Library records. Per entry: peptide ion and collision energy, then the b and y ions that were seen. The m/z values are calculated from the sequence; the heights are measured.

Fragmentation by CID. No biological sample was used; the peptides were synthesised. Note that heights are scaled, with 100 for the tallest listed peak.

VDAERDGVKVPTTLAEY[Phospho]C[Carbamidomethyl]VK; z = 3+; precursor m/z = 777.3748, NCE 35
246.18 3 y2+
286.14 9 b3+
325.12 2 y4++
343.66 4 b6++
372.17 6 b7++
389.65 3 y5++
406.21 10 y3+
415.18 6 b4+
421.70 3 b8++
425.16 9 y6++
481.71 14 y7++
485.75 11 b9++
532.23 9 y8++
535.29 63 b10++
571.28 14 b5+
582.75 5 y9++
583.81 13 b11++
631.28 100 y10++
634.34 15 b12++
649.24 33 y4+
680.81 42 y11++
684.86 21 b13++
686.31 29 b6+
741.40 64 b14++
743.33 29 b7+
744.86 97 y12++
794.40 45 y13++
822.91 21 y14++
841.44 16 b16++
842.40 58 b8+
849.32 62 y6+
880.42 13 y15++
958.47 13 y16++
962.41 37 y7+
962.96 18 b17++
970.50 37 b9+
1022.99 3 y17++
1042.97 9 b18++
1058.51 7 y18++
1063.45 29 y8+
1069.56 71 b10+
1092.51 25 b19++
1116.02 6 y19++
1164.50 15 y9+
1166.62 8 b11+
1261.55 80 y10+
1267.66 2 b12+
1360.62 10 y11+
1368.71 2 b13+

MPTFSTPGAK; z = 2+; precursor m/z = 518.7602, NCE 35
229.10 10 b2+
275.17 1 y3+
330.15 9 b3+
354.19 1 y7++
372.22 8 y4+
404.71 10 y8++
453.24 100 y9++
473.27 5 y5+
477.22 5 b4+
560.30 33 y6+
564.25 2 b5+
665.30 2 b6+
707.37 20 y7+
808.42 33 y8+
890.41 2 b9+
905.47 28 y9+

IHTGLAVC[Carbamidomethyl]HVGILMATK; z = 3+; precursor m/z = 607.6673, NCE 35
248.16 1 y2+
251.15 24 b2+
319.20 2 y3+
352.20 4 b3+
450.24 5 y4+
485.28 5 y9++
495.25 7 b9++
522.30 3 b5+
544.79 12 b10++
563.32 5 y5+
565.30 5 y10++
573.30 3 b11++
593.34 3 b6+
614.83 2 y11++
629.84 2 b12++
650.35 5 y12++
676.41 2 y6+
686.38 2 b13++
692.41 2 b7+
706.89 3 y13++
733.43 36 y7+
735.40 34 y14++
751.90 2 b14++
785.93 100 y15++
787.42 23 b15++
832.50 11 y8+
837.94 2 b16++
852.44 2 b8+
854.46 2 y16++
969.55 5 y9+
1129.59 2 y10+

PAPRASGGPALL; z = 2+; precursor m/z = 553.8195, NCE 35
169.10 2 b2+
245.19 3 y2+
347.69 2 b8++
396.21 4 b9++
413.28 2 y4+
422.25 4 b4+
431.73 61 b10++
470.30 16 y5+
488.27 100 b11++
493.29 2 b5+
527.32 1 y6+
580.32 4 b6+
637.34 3 b7+
694.36 7 b8+
862.45 17 b10+
938.54 12 y10+
975.54 2 b11+

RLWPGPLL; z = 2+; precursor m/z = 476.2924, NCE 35
245.19 5 y2+
270.19 14 b2+
277.17 1 b4++
305.68 2 b5++
342.24 12 y3+
354.20 16 b6++
399.26 22 y4+
410.75 93 b7++
456.27 90 b3+
496.31 100 y5+
553.32 2 b4+
610.35 15 b5+
682.39 8 y6+
707.40 5 b6+
820.48 43 b7+